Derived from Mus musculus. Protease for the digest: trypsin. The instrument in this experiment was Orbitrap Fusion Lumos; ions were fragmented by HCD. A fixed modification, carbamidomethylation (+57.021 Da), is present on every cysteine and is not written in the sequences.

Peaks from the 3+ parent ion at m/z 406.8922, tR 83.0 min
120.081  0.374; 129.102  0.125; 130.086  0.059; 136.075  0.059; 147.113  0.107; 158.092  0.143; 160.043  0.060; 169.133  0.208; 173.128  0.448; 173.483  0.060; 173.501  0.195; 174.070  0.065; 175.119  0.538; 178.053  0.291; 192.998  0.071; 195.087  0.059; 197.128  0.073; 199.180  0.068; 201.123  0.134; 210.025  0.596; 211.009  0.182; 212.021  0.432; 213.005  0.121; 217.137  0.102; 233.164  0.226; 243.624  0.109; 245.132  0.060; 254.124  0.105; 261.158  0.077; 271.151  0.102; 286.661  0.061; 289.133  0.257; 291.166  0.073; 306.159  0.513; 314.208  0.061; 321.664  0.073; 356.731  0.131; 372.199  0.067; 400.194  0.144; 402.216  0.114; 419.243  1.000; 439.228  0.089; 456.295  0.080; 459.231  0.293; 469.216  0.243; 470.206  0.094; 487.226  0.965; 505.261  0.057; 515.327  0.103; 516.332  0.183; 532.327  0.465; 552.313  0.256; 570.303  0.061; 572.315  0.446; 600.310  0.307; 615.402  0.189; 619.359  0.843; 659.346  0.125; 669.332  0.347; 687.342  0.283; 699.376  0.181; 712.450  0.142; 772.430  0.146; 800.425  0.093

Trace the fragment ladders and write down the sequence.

The precursor's neutral mass is 1217.655 Da, given m/z 406.8922 and charge 3+.

y series, read from the C-terminus, beginning at water plus a proton (19.018):
y1 175.119: +156.101 = R
y2 306.159: +131.040 = M
y3 419.243: +113.084 = L/I
y4 532.327: +113.084 = L/I
y5 619.359: +87.032 = S
From the last y ion to the intact peptide (MH+): 599.30 = an unread stretch

b ions: N-terminus first, starting mass one proton (1.007):
b2 271.151: +270.144 = a gap that may be N + R (this step gives no order)
b3 400.194: +129.043 = E
b4 487.226: +87.032 = S
b5 600.310: +113.084 = L/I
b6 687.342: +87.032 = S
b7 800.425: +113.083 = L/I
Between the last b ion and the whole peptide (MH+ - H2O): 400.23 = an unread stretch

What the steps support is [270.144]ESLSLLMR; they leave the rest open. I and L are not distinguished.

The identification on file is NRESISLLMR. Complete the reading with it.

- NR: calculated 270.144, observed 270.144
Total: 1217.655 Da calculated, 1217.655 Da from the precursor.

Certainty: 0.99
Annotated peaks: 158.092 (y1-NH3) | 173.128 (int. SI-CO) | 175.119 (y1) | 201.123 (int. SI) | 217.137 (int. LM-CO) | 245.132 (int. LM) | 254.124 (b2-NH3) | 271.151 (b2) | 289.133 (y2-NH3) | 306.159 (y2) | 314.208 (int. ISL) | 372.199 (a3) | 400.194 (b3) | 402.216 (y3-NH3) | 419.243 (y3) | 459.231 (a4) | 469.216 (b4-H2O) | 487.226 (b4) | 532.327 (y4) | 572.315 (a5) | 600.310 (b5) | 619.359 (y5) | 659.346 (a6) | 669.332 (b6-H2O) | 687.342 (b6) | 772.430 (a7) | 800.425 (b7)